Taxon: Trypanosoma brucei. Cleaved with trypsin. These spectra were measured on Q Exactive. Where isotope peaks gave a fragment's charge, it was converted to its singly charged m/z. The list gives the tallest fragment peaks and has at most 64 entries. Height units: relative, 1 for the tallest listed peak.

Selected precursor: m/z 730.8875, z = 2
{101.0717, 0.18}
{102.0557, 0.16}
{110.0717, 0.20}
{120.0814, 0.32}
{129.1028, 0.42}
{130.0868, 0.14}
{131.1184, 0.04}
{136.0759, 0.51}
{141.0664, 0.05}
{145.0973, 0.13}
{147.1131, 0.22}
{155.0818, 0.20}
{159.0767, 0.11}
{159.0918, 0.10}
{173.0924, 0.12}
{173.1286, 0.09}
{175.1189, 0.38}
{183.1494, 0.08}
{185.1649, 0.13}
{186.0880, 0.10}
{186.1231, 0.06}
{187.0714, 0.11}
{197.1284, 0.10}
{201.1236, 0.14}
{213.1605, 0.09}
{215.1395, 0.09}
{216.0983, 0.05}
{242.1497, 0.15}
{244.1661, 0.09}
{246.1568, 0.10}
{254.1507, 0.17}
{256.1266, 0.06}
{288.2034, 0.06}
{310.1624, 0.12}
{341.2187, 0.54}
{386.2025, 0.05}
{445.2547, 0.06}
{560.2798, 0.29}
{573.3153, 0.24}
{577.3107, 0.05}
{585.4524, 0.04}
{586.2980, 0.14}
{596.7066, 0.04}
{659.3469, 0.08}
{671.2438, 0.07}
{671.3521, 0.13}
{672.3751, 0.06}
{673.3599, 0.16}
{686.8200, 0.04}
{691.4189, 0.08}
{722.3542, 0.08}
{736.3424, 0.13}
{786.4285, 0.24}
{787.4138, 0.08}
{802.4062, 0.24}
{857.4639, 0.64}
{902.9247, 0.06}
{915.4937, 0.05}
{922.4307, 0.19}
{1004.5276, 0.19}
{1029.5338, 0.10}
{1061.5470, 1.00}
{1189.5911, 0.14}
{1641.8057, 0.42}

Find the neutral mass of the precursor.
1459.760 Da, from (m/z − 1.00728) × 2.

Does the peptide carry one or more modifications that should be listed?
No modifications to list.

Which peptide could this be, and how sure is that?
ASLQGFANVQQAAR - fairly confident, 90%

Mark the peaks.
101.0717 [immonium Q]; 120.0814 [immonium F]; 141.0664 [b2-H2O]; 159.0767 [b2]; 175.1189 [y1]; 244.1661 [a3]; 246.1568 [y2]; 254.1507 [b3-H2O]; 386.2025 [int(SLQG)]; 445.2547 [y4]; 573.3153 [y5]; 586.2980 [b6-H2O]; 672.3751 [y6]; 786.4285 [y7]; 857.4639 [y8]; 1004.5276 [y9]; 1061.5470 [y10]; 1189.5911 [y11]

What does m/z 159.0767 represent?
Ion: b2. m/z: 159.0767. Corresponds to the first 2 residues (AS), charge 1+.

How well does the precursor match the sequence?
The theoretical value, m/z 730.8839, yields a relative error of +5.0 ppm.

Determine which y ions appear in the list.
y1, y2, y4, y5, y6, y7, y8, y9, y10 and y11.

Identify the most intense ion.
The peak at m/z 1061.5470 is y10: the last 10 residues (GFANVQQAAR), charge 1+.